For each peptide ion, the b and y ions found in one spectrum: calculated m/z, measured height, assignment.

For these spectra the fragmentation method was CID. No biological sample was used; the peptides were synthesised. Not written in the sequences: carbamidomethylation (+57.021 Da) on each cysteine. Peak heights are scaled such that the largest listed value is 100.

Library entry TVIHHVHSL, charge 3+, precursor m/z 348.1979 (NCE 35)
201.12 12 b2
219.13 1 y2
294.67 2 b5^2+
296.66 2 y5^2+
356.19 2 y3
365.19 2 y6^2+
412.73 8 b7^2+
421.74 100 y7^2+
455.26 4 y4
456.25 3 b8^2+
471.27 6 y8^2+
592.32 2 y5

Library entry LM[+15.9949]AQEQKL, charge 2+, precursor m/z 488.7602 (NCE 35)
260.20 19 y2
261.13 30 b2
332.16 11 b3
358.70 3 y6^2+
388.26 15 y3
423.21 19 b7^2+
432.22 24 y7^2+
460.22 26 b4
517.30 11 y4
589.27 19 b5
645.36 11 y5
716.39 100 y6
717.32 60 b6
845.42 9 b7
863.43 7 y7

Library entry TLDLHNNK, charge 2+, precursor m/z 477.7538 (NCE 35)
147.11 5 y1
215.14 24 b2
256.63 7 y4^2+
261.16 7 y2
313.17 8 y5^2+
330.17 26 b3
347.68 5 b6^2+
370.69 46 y6^2+
375.20 21 y3
404.70 4 b7^2+
427.23 24 y7^2+
443.25 12 b4
512.26 33 y4
580.31 14 b5
625.34 25 y5
694.35 10 b6
740.37 100 y6
808.39 7 b7
853.45 4 y7

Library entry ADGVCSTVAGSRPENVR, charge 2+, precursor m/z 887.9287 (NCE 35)
388.23 3 y3
614.33 6 y5
794.90 100 y15^2+
861.38 2 b9
1161.53 3 b12
1387.63 3 b14
1600.74 1 b16

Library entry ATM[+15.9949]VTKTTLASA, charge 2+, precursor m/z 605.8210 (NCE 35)
177.09 10 y2
248.12 13 y3
320.13 11 b3
361.21 6 y4
419.20 17 b4
446.26 1 y9^2+
462.26 6 y5
482.26 9 b9^2+
517.78 38 b10^2+
520.24 64 b5
561.30 100 b11^2+
563.30 9 y6
570.30 14 y11^2+
648.34 7 b6
691.40 18 y7
749.39 9 b7
792.45 37 y8
850.43 18 b8
891.51 29 y9
963.52 47 b9
1034.56 80 b10
1038.55 5 y10

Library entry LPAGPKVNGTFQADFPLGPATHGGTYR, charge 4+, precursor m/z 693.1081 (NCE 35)
282.18 2 b3
345.67 1 y6^2+
409.55 5 y12^3+
458.57 6 y13^3+
468.27 2 b10^2+
480.24 5 y9^2+
508.75 14 y10^2+
541.80 5 b11^2+
553.27 4 y5
563.28 5 y16^3+
564.35 2 b6
565.29 9 y11^2+
605.83 23 b12^2+
612.30 12 y17^3+
613.82 100 y12^2+
641.35 18 b13^2+
645.98 2 y18^3+
663.42 2 b7
664.99 16 y19^3+
687.35 7 y13^2+
698.86 2 b14^2+
736.03 1 y21^3+
739.72 1 b22^3+
744.87 62 y14^2+
758.73 5 b23^3+
772.40 17 b15^2+
777.46 2 b8
780.38 58 y15^2+
791.38 3 y7
811.08 3 y23^3+
811.42 3 b25^3+
820.93 12 b16^2+
830.08 8 y24^3+
834.48 2 b9
844.41 22 y16^2+
853.76 18 y25^3+
862.42 1 y8
865.77 2 b26^3+
877.47 3 b17^2+
905.98 1 b18^2+
917.95 5 y17^2+
935.53 8 b10
959.47 5 y9
1016.49 5 y10
1082.60 6 b11